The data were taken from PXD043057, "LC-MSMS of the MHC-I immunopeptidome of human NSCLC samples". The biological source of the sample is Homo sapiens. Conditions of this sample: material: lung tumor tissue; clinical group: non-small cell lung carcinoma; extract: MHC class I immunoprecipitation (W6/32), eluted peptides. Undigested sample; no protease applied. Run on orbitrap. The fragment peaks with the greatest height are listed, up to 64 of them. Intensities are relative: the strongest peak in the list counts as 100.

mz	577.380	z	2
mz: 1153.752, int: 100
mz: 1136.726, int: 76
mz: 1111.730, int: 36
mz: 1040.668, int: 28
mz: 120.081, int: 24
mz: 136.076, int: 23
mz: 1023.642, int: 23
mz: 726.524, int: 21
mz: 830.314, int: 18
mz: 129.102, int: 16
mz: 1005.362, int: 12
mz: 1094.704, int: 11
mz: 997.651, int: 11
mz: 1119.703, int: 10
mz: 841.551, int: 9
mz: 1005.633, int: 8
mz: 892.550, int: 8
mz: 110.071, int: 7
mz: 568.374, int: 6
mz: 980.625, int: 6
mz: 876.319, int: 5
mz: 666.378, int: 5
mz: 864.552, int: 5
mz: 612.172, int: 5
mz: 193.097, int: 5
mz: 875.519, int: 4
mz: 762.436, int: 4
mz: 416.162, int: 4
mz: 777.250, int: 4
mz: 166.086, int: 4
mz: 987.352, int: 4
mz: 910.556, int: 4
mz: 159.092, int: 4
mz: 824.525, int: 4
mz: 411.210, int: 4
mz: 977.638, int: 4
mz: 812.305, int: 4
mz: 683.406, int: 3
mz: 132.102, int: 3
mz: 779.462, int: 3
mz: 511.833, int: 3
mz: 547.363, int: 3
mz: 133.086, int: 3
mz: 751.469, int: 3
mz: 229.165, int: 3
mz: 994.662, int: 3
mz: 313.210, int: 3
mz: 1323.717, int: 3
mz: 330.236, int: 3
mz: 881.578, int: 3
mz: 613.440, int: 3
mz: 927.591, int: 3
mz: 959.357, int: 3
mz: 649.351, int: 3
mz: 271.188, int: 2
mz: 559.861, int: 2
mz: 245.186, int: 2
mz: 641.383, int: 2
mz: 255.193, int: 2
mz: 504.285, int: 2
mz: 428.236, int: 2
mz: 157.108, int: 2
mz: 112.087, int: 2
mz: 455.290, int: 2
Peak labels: 1153.752 = precursor; 726.524 = y6; 997.651 = y8; 841.551 = y7; 1005.633 = b8-NH3; 892.550 = b7-NH3; 568.374 = precursor-H2O++; 980.625 = y8-NH3; 666.378 = b5-NH3; 824.525 = y7-NH3; 411.210 = b3-NH3; 683.406 = b5; 132.102 = y1; 779.462 = b6-NH3; 511.833 = b8++; 313.210 = b2; 245.186 = y2; 428.236 = b3; 112.087 = immonium R-NH3; 455.290 = b7++
Leading candidate: RRDVRILLL [0.99]
Formula: C51H96N18O12; Bond coverage: 6 of 8; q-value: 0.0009; Order not fixed by the main ion series: V4-R5